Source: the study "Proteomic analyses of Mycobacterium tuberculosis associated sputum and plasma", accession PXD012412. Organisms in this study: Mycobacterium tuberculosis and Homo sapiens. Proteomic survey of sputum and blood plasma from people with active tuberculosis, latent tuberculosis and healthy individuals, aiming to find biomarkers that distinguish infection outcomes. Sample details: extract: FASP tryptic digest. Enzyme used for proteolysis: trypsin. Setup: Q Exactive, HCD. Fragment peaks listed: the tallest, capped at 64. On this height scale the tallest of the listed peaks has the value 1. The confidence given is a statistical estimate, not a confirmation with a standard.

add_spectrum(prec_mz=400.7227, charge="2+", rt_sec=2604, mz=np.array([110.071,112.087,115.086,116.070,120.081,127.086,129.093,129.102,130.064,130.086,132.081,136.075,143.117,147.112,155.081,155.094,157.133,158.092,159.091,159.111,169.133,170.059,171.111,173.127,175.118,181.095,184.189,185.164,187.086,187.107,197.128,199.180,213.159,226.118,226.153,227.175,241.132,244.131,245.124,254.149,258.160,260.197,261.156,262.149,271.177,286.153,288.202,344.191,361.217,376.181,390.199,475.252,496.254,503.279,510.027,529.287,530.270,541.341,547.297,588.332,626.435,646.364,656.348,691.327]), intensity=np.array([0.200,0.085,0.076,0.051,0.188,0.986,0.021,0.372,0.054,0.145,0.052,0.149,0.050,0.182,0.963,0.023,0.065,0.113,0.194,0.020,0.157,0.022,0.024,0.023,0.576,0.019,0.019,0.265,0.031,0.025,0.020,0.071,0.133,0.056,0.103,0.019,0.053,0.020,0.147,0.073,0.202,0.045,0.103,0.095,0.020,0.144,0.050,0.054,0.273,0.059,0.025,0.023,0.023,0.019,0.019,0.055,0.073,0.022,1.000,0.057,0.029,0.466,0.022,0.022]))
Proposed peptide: PGVPFQR
Estimated confidence: tentative
Other possibilities: none
Measured neutral mass: 799.431 Da
Explained peaks: 547.297 is y4; 127.086 is a2; 155.081 is b2; 175.118 is y1; 646.364 is y5; 120.081 is immonium F; 169.133 is internal VP-CO; 286.153 is y2-NH3; 158.092 is y1-NH3; 226.153 is a3; 112.087 is immonium R-NH3; 254.149 is b3; 530.270 is y4-NH3; 529.287 is y4-H2O; 197.128 is internal VP